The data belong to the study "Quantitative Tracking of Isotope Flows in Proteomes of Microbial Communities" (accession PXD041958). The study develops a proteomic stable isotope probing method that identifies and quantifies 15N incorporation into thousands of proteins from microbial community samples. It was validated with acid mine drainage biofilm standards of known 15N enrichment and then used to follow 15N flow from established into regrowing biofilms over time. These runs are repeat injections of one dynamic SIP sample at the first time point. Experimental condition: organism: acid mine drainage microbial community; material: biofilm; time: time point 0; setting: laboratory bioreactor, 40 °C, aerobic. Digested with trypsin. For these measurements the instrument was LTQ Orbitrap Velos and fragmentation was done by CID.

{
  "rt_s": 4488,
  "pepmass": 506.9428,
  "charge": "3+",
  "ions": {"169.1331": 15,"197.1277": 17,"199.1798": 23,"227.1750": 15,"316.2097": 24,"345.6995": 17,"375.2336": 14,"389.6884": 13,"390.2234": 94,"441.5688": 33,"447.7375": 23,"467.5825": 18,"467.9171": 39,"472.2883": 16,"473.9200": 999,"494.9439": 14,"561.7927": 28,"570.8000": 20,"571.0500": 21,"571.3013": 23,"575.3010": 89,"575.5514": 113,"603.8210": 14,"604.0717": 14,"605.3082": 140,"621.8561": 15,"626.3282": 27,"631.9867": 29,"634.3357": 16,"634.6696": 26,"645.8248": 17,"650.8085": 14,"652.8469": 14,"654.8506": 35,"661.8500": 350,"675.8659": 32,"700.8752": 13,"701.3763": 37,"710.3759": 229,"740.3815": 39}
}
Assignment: VPLSIDDFESLRK
Probability correct: 99%
Modified residues: none
Chemical formula: C68H111N17O22
Precursor mass error: -1.6 ppm
Matched intensity: 74%
Bond coverage: 6 of 12
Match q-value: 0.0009
Neutral mass: 1517.807 Da
Order not fixed by the main ion series: I5-D6, F8-K13
Fragment matches: y12+++ 473.9200, y11++ 661.8500, y12++ 710.3759, y10++ 605.3082, y6++ 390.2234, b7 740.3815, y12-H2O++ 701.3763, y11+++ 441.5688, y9++ 561.7927, y7++ 447.7375, b2 197.1277, a2 169.1331, y11-H2O++ 652.8469